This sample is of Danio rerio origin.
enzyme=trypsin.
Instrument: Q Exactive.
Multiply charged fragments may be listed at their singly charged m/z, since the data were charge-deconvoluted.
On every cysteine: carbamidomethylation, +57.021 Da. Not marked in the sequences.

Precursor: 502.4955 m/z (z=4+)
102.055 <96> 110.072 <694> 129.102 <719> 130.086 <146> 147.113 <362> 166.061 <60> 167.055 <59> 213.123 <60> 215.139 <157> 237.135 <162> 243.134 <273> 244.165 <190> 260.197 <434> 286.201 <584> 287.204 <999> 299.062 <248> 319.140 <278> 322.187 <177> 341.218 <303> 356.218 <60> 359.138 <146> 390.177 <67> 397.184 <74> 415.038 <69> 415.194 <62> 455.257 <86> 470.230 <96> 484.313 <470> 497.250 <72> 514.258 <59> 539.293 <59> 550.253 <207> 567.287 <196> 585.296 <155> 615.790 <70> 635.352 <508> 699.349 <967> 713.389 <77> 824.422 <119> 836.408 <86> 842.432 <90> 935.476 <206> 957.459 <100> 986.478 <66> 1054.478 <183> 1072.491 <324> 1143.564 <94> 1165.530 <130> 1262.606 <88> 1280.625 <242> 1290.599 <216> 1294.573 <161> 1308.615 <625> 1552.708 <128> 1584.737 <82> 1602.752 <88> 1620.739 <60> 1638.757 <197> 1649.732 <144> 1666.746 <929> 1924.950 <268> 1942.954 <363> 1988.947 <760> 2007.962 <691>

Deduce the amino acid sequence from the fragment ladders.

The precursor's neutral mass is 2005.953 Da, given m/z 502.4955 and charge 4+.

With water plus a proton (19.018) as the starting point, the y ladder from the C-terminus reads:
y1 147.113: +128.095 = K
y2 244.165: +97.052 = P
y3 341.218: +97.053 = P
y4 455.257: +114.039 = N
y6 699.349: +244.092 = perhaps M(+15.99) + P (order unknown)
y7 836.408: +137.059 = H
y8 935.476: +99.068 = V
y10 1165.530: +230.054 = a mass that would fit D + D
y11 1294.573: +129.043 = E
MH+ exceeds the last y ion by 712.39, corresponding to an unresolved gap

b ladder, starting at 1.007 for a proton, read from the N-terminus:
b 415.194: +414.187 = an unresolved gap
b 514.258: +99.064 = V
b 585.296: +71.038 = A
b 713.389: +128.093 = K
b 842.432: +129.043 = E
b 957.459: +115.027 = D
b 1072.491: +115.032 = D
b 1308.615: +236.124 = perhaps H + V (order unknown)
b 1552.708: +244.093 = perhaps M(+15.99) + P (order unknown)
b 1666.746: +114.038 = N
Delta (MH+ - H2O - last b): 322.20 = an unresolved gap

That gives <414.187>VAKEDDVH<244.093>NPPK; these steps do not settle the rest.

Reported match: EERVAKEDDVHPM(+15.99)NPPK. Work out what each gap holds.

414.187 = EER (calculated 414.186)
244.093 = PM(+15.99) (calculated 244.088)
Peptide mass: 2005.953 Da (calculated).

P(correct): 0.99
Peaks accounted for: a1 102.06, H immonium 110.07, y1-H2O 129.10, y1-NH3 130.09, y1 147.11, internal VH 237.14, y2 244.17, y3 341.22, internal PM(+15.99)N 359.14, b3-H2O 397.18, b3 415.19, y4 455.26, b8-H2O^2+ 470.23, b4 514.26, b5-H2O 567.29, b5 585.30, y6-CH4SO 635.35, y6 699.35, b6 713.39, b7-H2O 824.42, y7 836.41, b7 842.43, y8 935.48, b8 957.46, b9-H2O 1054.48, b9 1072.49, y10 1165.53, a11 1280.63, b11-H2O 1290.60, y11 1294.57, b11 1308.62, b13 1552.71, b14-CH4SO 1602.75, a14 1638.76, b14-NH3 1649.73, b14 1666.75